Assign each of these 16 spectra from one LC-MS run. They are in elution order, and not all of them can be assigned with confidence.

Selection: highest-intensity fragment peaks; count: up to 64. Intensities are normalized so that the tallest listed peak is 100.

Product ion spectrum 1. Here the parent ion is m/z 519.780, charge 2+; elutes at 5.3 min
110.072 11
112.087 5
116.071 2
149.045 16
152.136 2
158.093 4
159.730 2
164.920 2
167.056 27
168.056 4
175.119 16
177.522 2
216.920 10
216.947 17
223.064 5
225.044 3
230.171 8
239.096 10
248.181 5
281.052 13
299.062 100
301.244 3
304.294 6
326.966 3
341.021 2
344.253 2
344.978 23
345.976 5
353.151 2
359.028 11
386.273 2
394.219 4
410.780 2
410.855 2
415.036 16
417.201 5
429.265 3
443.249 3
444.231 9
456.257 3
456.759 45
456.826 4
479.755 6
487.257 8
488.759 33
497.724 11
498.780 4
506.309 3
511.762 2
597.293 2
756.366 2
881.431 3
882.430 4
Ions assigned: -
Call: not identified

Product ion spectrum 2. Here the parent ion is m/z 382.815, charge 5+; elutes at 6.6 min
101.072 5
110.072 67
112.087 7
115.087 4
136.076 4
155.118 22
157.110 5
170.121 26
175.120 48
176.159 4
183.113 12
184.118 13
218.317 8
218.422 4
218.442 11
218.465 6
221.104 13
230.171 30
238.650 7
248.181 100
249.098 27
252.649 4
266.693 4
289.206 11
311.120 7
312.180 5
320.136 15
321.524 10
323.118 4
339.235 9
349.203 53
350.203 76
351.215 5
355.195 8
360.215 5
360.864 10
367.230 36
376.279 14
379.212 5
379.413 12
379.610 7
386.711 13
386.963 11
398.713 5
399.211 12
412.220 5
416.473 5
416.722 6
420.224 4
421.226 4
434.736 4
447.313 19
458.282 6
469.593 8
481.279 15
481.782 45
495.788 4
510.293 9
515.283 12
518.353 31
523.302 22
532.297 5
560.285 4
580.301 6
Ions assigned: -
Call: no reliable match

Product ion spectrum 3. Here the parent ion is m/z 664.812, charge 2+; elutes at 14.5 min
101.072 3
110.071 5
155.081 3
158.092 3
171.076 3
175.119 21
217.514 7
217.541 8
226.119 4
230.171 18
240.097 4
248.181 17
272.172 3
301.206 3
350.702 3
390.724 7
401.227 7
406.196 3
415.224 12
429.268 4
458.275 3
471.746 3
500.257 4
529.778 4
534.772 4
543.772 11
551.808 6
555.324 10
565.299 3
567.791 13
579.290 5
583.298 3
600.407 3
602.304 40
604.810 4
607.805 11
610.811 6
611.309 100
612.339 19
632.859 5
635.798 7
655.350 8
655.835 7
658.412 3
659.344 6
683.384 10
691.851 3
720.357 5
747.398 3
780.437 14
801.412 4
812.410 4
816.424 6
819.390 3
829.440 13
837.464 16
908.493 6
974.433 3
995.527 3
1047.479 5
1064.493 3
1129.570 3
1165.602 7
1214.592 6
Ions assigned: -
Call: no confident match

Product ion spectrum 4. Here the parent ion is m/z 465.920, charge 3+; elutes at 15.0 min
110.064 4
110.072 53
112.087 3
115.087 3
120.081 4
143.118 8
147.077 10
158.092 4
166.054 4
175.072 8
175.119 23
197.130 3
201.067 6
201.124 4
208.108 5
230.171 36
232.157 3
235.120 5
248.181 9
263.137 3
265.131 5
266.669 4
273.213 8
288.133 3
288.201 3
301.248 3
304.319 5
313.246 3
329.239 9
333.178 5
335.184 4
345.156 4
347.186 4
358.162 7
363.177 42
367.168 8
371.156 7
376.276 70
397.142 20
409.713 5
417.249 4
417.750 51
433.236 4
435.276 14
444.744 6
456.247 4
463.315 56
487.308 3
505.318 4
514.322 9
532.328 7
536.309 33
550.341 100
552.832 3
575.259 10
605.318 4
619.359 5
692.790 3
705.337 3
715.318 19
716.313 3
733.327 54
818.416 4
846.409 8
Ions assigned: -
Call: no confident match

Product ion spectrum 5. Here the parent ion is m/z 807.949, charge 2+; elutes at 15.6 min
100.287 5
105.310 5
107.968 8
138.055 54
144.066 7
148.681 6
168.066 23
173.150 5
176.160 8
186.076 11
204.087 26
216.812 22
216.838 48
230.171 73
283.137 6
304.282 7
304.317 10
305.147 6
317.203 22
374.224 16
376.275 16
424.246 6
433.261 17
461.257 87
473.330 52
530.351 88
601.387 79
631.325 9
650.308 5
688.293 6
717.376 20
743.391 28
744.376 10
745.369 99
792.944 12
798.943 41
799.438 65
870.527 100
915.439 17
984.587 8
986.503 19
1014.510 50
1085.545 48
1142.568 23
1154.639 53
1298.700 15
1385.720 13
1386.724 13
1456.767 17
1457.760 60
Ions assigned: -
Call: no confident match

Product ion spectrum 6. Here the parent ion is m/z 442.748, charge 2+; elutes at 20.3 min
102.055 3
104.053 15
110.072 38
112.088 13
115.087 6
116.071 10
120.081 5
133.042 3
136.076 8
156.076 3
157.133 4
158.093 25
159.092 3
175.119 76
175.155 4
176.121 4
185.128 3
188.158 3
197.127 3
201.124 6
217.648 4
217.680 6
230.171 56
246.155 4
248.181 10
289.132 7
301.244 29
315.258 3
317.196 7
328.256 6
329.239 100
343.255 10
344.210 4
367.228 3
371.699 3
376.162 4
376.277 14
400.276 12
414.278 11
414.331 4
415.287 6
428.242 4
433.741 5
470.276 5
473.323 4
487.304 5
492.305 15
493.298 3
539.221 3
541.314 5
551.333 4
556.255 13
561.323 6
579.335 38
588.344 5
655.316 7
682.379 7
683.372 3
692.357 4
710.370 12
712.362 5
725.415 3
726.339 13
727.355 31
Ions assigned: -
Call: not identified

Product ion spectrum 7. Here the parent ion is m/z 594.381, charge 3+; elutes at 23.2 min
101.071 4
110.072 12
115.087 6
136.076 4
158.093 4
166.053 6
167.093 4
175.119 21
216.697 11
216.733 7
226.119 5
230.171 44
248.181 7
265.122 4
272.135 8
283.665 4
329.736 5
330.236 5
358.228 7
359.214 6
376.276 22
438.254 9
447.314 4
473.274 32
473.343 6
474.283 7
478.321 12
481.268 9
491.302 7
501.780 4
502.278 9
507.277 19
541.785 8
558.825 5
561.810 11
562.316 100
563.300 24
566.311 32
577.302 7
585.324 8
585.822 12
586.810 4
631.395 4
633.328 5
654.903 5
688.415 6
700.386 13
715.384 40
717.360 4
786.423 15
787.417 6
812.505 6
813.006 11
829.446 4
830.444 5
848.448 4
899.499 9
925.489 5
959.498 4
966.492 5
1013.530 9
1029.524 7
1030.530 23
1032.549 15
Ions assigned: 101.07 (imm(Q)); 230.17 (intact tag); 329.74 (b2++); 376.28 (y1+); 478.32 (b5++); 654.90 (b9++)
Call: (tmt)-AK(tmt)PLSPGAQPK(tmt) (outside chance)

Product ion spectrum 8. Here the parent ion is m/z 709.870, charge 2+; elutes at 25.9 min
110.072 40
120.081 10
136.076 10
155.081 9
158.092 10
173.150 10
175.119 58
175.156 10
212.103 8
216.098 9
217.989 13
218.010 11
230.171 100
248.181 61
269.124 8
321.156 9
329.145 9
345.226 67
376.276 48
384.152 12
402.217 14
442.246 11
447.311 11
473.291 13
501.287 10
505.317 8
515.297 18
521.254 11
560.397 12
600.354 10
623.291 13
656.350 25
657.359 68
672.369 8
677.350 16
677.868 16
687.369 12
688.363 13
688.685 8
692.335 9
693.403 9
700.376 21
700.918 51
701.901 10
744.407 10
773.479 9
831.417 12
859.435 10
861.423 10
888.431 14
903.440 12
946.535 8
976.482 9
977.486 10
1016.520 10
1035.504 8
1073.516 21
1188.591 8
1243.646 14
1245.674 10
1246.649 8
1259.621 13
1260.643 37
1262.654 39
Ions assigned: -
Call: no reliable match

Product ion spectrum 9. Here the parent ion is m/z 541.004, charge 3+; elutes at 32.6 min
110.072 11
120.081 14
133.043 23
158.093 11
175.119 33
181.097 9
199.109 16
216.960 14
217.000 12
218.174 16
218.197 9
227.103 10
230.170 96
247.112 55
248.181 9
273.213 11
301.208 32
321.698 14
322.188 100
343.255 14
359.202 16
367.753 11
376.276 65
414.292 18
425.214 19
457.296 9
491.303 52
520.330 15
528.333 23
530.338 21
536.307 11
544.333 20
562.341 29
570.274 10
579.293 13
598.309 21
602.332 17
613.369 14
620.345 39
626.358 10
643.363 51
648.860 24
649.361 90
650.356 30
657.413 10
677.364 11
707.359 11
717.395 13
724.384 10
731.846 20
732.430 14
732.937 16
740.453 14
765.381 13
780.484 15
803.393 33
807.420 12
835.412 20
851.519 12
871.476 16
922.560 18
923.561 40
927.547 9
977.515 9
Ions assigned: 120.08 (imm(F)); 230.17 (intact tag); 367.75 (b2++); 376.28 (y1+); 530.34 (b5++); 544.33 (y3-H2O+); 562.34 (y3+); 677.36 (y4+)
Call: (tmt)-K(tmt)FPLDGEK(tmt) (uncertain)

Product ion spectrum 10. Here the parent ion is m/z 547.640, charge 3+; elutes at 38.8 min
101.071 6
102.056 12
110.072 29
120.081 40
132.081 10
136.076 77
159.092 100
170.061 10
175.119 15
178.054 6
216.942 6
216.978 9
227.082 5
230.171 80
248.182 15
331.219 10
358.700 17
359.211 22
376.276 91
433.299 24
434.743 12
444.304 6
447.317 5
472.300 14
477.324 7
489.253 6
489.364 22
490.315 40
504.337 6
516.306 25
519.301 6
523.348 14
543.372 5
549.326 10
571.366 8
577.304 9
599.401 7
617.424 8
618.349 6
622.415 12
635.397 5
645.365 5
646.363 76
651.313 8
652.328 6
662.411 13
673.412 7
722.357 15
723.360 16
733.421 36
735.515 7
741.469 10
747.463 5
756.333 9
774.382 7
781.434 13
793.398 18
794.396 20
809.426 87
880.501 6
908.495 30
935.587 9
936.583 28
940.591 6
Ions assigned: 102.06 (imm(E)); 136.08 (imm(Y)); 159.09 (imm(W)); 230.17 (intact tag); 331.22 (b1+); 358.70 (y5-NH3++); 376.28 (y1+); 433.30 (y2+); 490.32 (y3+); 519.30 (a3+); 646.36 (b4+); 733.42 (y5+); 781.43 (a5+); 809.43 (b5+); 880.50 (a6+); 908.50 (b6+)
Call: (tmt)-TSEVYVWGGGK(tmt) (probable)

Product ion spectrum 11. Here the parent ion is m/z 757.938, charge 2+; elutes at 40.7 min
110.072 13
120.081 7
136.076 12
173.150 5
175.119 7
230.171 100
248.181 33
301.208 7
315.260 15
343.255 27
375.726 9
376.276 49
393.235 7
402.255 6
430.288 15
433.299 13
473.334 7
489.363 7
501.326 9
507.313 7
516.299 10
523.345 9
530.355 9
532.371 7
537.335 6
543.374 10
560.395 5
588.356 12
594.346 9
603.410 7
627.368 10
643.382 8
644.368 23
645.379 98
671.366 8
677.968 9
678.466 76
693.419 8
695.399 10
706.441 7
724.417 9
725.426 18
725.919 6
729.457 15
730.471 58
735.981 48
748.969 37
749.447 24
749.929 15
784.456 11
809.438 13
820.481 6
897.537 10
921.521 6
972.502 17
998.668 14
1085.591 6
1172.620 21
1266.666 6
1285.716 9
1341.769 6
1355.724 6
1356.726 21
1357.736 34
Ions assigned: 120.08 (imm(F)); 136.08 (imm(Y)); 230.17 (intact tag); 376.28 (y1+); 393.24 (b1+); 523.35 (y2+); 749.45 (b5+)
Call: (tmt)-YVGISQDFK(tmt) (outside chance); or (tmt)-ISAYMK(tmt)TSR (outside chance)

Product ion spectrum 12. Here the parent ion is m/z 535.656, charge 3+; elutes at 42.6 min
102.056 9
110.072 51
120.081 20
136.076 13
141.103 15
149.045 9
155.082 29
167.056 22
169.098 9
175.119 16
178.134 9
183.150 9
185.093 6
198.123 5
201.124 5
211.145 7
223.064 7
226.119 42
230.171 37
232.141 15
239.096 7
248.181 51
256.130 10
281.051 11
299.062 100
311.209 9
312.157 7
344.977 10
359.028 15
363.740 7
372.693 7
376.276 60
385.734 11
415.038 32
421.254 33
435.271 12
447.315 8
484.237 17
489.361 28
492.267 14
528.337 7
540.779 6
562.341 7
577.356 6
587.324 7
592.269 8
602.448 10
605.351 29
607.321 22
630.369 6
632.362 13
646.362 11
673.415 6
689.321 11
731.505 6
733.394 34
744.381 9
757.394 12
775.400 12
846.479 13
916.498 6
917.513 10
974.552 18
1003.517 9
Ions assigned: 102.06 (imm(E)); 230.17 (intact tag); 376.28 (y1+); 489.36 (y2+); 587.32 (b3+); 602.45 (y3+); 757.39 (b5-H2O+); 775.40 (b5+); 1003.52 (b7+)
Call: (tmt)-EEVSTVELIK(tmt) (favoured)

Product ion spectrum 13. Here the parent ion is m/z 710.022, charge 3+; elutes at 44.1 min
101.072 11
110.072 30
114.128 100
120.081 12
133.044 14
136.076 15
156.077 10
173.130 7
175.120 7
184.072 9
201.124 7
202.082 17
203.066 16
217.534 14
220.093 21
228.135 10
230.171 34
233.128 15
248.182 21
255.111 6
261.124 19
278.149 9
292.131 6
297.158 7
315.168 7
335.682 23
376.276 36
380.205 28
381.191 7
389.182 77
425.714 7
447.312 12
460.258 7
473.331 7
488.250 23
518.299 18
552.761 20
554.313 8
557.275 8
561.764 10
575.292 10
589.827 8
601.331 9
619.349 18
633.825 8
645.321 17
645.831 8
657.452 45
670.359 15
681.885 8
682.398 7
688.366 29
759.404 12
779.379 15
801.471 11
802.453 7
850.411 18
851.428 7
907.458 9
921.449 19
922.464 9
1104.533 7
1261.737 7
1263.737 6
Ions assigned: -
Call: none found

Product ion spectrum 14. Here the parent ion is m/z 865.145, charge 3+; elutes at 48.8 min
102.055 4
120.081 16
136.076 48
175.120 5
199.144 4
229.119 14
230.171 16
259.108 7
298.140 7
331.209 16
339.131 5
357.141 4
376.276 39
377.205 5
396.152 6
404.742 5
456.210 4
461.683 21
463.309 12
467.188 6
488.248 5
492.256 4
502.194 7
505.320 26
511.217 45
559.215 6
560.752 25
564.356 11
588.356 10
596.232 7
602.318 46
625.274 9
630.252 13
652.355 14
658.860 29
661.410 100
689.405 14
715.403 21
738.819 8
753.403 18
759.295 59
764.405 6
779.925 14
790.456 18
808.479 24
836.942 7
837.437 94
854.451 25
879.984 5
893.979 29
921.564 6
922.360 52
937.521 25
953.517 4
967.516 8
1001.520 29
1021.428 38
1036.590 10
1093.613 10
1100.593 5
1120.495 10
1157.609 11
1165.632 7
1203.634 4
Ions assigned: 102.06 (imm(E)); 120.08 (imm(F)); 230.17 (intact tag); 331.21 (y4++); 376.28 (y1+); 404.74 (y5++); 463.31 (y2+); 564.36 (y3+); 661.41 (y4+); 808.48 (y5+); 836.94 (b10++); 921.56 (y6+); 1036.59 (y7+); 1100.59 (b15-H2O++); 1165.63 (y8+)
Call: (tmt)-K(tmt)NQEEDIIEDLFPTSK(tmt) (probable)

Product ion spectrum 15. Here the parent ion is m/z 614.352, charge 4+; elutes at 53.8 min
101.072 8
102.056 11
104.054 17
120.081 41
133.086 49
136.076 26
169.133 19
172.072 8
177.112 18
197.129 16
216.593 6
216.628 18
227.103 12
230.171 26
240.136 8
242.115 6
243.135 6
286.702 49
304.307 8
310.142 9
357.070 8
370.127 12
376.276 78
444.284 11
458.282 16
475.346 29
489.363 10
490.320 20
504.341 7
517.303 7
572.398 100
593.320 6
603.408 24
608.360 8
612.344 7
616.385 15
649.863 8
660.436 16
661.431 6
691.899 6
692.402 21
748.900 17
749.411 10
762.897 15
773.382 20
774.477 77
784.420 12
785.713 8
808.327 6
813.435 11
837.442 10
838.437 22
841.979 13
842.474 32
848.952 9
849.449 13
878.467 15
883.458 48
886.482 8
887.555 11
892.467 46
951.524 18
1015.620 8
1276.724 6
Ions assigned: -
Call: no confident match

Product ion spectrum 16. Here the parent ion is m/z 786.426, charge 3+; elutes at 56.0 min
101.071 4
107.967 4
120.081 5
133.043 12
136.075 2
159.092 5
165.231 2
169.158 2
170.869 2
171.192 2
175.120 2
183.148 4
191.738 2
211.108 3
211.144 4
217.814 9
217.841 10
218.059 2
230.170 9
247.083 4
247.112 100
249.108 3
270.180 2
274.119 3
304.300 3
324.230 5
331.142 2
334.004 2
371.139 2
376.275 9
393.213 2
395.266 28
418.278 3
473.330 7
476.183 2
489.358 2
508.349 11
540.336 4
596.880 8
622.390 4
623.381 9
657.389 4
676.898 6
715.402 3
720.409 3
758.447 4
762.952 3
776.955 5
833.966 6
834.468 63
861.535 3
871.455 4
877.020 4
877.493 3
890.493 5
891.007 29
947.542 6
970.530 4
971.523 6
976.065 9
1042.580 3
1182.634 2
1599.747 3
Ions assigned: -
Call: no reliable match

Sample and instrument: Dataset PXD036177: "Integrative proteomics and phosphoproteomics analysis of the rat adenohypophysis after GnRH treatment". The sample was taken from Rattus norvegicus. The sample: material: adenohypophysis; multiplexed conditions: negative control and GnRH (gonadorelin) treated. Proteins were digested with trypsin. The mass spectrometer used was Q Exactive HF, with HCD as the fragmentation method.